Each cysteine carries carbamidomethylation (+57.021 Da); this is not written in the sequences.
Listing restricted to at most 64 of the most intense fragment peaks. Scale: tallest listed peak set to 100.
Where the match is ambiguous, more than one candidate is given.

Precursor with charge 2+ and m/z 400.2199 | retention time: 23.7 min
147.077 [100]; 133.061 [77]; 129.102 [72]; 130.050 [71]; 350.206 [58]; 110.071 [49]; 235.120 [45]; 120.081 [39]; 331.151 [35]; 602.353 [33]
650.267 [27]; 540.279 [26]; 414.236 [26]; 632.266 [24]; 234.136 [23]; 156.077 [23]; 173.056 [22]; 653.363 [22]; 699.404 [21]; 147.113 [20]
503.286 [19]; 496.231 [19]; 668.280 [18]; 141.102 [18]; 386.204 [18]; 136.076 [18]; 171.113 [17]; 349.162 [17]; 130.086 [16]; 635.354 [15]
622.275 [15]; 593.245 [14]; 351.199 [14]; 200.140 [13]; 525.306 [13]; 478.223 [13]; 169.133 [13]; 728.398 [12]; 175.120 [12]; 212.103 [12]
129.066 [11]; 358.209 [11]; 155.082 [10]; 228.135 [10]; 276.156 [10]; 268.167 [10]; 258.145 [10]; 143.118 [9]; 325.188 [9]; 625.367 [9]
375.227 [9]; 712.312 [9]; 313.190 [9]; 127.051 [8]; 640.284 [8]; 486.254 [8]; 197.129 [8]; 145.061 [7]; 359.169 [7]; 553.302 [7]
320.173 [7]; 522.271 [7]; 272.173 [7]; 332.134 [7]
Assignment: AGKEPGLQ (prob. 0.95)
Modified residues: none | Molecular formula: C34H58N10O12 | Calculated mass: 798.4236 Da | Share of listed intensity explained: 25% | Bonds covered: 5 of 7 | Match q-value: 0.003 | Observed mass: 798.425 Da | Order not fixed by the main ion series: K3-E4, P5-G6
Peak identities: 147.077 is y1 | 414.236 is y4 | 728.398 is y7 | 129.066 is b2 | 386.204 is b4 | 540.279 is b6 | 653.363 is b7 | 130.050 is y1-NH3 | 522.271 is b6-H2O | 635.354 is b7-H2O | 358.209 is a4 | 625.367 is a7 | 268.167 is internal-PGL

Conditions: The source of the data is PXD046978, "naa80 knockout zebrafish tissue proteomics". Organism of origin: Danio rerio. Conditions of this sample: material: gut; genotype: wild type. The sample was digested using trypsin. Fragmentation: HCD; instrument: Orbitrap Exploris 480.